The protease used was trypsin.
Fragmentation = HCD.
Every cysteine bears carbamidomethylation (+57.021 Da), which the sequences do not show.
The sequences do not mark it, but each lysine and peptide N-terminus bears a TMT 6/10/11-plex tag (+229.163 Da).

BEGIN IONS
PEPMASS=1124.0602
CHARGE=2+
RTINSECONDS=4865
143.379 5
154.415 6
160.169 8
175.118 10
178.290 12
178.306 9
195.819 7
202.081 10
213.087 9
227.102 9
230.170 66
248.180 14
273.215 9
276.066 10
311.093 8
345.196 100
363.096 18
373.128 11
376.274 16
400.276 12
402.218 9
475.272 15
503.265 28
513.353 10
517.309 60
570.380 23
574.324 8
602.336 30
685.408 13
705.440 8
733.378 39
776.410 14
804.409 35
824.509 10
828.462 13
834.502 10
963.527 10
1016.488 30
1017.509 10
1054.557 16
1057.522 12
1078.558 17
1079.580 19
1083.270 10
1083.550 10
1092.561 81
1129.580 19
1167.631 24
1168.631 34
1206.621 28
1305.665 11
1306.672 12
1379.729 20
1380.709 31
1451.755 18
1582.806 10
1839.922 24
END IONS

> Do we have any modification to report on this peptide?
Yes, report deamidation on N1 and oxidation on M12.

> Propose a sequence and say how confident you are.
N[Deamidated]GTVMAPDLPEM[Oxidation]LDLAGTR
How sure: fairly confident, 95%
Lower-ranked matches: none

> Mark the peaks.
175.118  y_1
517.309  y_5
345.196  b_1
402.218  b_2
503.265  b_3
602.336  b_4
733.378  b_5
804.409  b_6
1016.488  b_8
1129.580  b_9
1054.557  y_10-CH4SO
1167.631  y_11-CH4SO
475.272  a_3
230.170  intact tag
1168.631  y_11-CH4SO isotope